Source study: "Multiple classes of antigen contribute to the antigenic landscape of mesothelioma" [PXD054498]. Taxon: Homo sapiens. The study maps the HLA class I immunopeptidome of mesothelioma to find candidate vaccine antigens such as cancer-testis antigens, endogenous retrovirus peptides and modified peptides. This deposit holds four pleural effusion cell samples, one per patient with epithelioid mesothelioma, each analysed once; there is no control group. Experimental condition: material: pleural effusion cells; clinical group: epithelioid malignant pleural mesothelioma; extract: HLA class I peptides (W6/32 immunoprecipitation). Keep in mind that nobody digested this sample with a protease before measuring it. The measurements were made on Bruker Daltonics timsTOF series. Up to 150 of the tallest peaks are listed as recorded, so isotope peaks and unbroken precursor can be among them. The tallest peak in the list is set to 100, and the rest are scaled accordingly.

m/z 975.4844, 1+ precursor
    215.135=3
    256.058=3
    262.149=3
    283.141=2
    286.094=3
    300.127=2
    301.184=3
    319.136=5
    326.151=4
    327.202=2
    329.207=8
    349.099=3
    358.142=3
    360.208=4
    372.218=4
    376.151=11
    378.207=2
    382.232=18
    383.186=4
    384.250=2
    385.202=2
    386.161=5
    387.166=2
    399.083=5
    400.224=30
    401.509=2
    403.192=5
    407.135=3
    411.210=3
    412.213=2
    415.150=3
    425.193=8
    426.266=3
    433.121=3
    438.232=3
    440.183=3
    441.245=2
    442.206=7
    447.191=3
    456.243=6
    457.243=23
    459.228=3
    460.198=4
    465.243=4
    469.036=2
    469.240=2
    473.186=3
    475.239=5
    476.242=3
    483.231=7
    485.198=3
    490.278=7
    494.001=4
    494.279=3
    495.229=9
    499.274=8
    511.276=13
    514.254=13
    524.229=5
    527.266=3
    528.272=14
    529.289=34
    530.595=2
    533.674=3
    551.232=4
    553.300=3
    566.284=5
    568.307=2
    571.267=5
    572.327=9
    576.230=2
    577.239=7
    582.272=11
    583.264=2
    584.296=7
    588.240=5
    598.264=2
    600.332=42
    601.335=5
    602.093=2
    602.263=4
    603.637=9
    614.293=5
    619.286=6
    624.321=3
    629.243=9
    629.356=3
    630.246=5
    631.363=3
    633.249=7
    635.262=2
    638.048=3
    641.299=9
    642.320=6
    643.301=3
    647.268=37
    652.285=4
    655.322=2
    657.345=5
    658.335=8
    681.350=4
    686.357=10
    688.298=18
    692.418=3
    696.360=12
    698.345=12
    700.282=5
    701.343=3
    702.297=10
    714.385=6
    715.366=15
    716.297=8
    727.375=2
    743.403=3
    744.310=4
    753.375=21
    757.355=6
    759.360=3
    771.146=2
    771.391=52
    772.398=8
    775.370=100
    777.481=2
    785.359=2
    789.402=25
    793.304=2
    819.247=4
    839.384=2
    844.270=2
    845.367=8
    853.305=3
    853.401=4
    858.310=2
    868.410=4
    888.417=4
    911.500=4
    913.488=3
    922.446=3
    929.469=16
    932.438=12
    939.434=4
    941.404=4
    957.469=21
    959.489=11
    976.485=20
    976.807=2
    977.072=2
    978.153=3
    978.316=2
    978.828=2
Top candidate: TVKAEAGGGW - 0.99
Calculated mass: 974.4821 Da
Precursor error: -5.1 ppm
Explained intensity: 38%
Cleavages seen: 8 of 9
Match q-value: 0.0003
Observed mass: 974.477 Da
Stretches of unproven order: T1-V2
Peak assignments: y3 (319.136) | b3 (329.207) | y4 (376.151) | y5 (447.191) | b5-H2O (511.276) | b5 (529.289) | a6 (572.327) | y6 (576.230) | b6 (600.332) | b6 iso1 (601.335) | y7-H2O (629.243) | a7 (629.356) | y7-H2O iso1 (630.246) | y7 (647.268) | b7 (657.345) | b8-H2O (696.360) | b8 (714.385) | a9 (743.403) | b9-H2O (753.375) | y8-H2O (757.355) | b9 (771.391) | b9 iso1 (772.398) | y8 (775.370) | precursor-H2O (957.469)
Further peaks fit a co-eluting peptide: GHYTEGAEL, 1+, precursor 976.43. Ions: b3 (358.142) | b5 (588.240) | y6 (619.286) | b7 (716.297)